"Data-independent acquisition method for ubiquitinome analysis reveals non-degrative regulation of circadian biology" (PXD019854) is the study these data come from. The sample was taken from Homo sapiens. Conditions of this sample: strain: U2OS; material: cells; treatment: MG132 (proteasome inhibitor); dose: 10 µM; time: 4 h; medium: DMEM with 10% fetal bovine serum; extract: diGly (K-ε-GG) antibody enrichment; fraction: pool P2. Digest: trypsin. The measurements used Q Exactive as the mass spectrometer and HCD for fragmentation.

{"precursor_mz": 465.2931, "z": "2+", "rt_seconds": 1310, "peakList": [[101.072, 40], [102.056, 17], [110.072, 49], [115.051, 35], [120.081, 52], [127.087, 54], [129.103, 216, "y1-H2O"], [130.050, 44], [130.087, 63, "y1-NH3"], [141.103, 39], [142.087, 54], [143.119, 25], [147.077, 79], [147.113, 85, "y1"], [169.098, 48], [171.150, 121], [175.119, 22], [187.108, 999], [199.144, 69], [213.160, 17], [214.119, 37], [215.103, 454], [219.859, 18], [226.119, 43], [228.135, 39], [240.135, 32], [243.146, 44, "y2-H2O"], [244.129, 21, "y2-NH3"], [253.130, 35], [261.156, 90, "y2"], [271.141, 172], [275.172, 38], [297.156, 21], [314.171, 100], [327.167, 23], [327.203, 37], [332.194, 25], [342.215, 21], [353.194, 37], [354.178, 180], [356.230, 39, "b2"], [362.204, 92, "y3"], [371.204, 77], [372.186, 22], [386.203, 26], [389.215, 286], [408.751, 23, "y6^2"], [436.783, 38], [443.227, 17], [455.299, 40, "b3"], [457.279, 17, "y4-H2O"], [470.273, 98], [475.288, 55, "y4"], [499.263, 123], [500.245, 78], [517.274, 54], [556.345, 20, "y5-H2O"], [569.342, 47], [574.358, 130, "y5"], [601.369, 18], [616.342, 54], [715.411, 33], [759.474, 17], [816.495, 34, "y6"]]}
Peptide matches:
  LK(+114.04)VLTNK: probable
Modified residues: a diglycine remnant of ubiquitin on K2
Elemental formula: C41H76N12O12
Theoretical neutral mass: 928.5706 Da
Precursor error: +1.2 ppm
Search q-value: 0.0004
Protein's organism: Homo sapiens
Precursor neutral mass: 928.572 Da